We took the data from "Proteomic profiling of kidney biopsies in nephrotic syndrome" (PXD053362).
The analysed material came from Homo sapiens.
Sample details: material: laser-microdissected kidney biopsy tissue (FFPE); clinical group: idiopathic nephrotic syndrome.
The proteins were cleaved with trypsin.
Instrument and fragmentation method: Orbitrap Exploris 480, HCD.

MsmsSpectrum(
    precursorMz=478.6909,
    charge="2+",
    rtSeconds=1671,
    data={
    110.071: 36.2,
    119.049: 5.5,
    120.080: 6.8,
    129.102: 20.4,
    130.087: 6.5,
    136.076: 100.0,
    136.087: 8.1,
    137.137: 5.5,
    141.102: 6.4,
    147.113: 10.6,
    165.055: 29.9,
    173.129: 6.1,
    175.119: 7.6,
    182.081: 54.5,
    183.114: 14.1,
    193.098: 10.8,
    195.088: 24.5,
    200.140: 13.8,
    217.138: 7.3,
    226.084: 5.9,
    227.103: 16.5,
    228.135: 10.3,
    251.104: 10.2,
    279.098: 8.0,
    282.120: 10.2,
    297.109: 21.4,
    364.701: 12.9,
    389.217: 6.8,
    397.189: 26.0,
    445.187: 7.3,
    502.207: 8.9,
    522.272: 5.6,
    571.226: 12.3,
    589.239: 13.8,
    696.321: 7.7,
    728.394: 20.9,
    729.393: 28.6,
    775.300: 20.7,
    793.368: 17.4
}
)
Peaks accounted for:
y1 +Y 182.081
y2 +D 297.109
b2 +HG 195.088
b3 +S 282.120
b4 +Y 445.187
b5 +G 502.207
b6 +S 589.239
b8 +AD 775.300
y2-H2O 279.098
b6-H2O 571.226
int SY 251.104
imm. H 110.071
imm. Y 136.076
ID: HGSYGSADY 99%
Modifications: none; Formula: C41H53N11O16; Theoretical neutral mass: 955.3672 Da; Intensity explained: 51%; Cleavages seen: 7 of 8; Protein match: Filaggrin (FLG, P20930); Protein's organism: Homo sapiens; Order not fixed by the main ion series: H1-G2